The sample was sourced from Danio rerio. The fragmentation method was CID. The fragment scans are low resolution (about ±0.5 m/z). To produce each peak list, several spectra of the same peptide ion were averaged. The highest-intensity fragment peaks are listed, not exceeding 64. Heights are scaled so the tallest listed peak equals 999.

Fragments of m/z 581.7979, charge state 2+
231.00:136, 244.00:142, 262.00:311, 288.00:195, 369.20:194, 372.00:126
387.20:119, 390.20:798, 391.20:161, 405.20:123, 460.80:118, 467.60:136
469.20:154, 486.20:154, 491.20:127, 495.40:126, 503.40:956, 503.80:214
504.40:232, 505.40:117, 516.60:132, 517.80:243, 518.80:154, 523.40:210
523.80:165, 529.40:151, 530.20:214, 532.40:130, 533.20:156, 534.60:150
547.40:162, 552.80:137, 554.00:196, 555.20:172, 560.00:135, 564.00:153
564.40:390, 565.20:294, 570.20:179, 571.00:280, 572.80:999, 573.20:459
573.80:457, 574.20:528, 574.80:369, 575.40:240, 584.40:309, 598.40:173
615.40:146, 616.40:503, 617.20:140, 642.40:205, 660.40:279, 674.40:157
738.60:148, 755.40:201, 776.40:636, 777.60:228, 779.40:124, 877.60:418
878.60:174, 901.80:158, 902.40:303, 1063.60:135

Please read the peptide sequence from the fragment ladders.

In neutral form, the 2+ precursor at m/z 581.7979 has a mass of 1161.581 Da.

From the C-terminus, the y series, with water plus one proton (19.018) as its origin:
y2 262.00: +242.98 = perhaps D + K/Q, or E + N, or G + W, or R + S (order unknown)
y3 390.20: +128.20 = K/Q
y4 503.40: +113.20 = L/I
y5 616.40: +113.00 = L/I
y(n) 776.40: +160.00 = perhaps C + G (order unknown)
y(n) 877.60: +101.20 = T
y(n) 1063.60: +186.00 = perhaps W, or A + D, or E + G, or S + V (order unknown)
How far from the last y ion to MH+? 98.99 = V

b series (read from the N-terminus; start 1.007, a proton):
b(n) 387.20: +386.19 = a gap, not read here
b(n) 547.40: +160.20 = perhaps C + G (order unknown)
b(n) 660.40: +113.00 = L/I

Result: V<186.00>T<160.20>LL(K/Q)<242.98>, incomplete where a mass is shown. Leu and Ile weigh the same, so both are written L.

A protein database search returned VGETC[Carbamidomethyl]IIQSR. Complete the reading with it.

186.00 = GE (calculated 186.064)
160.20 = C[Carbamidomethyl] (calculated 160.031)
242.98 = SR (calculated 243.133)
Whole peptide: calculated 1161.581 Da, measured 1161.581.

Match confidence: very high, 99%
Peaks accounted for:
262.00: y2
369.20: b4-H2O
387.20: b4
390.20: y3
391.20: y3 M+1
503.40: y4
503.80: y8^2
532.40: y9^2
547.40: b5
572.80: parent-H2O^2
598.40: y5-H2O
616.40: y5
642.40: b6-H2O
660.40: b6
755.40: b7-H2O
776.40: y6
777.60: y6 M+1
877.60: y7
878.60: y7 M+1
1063.60: y9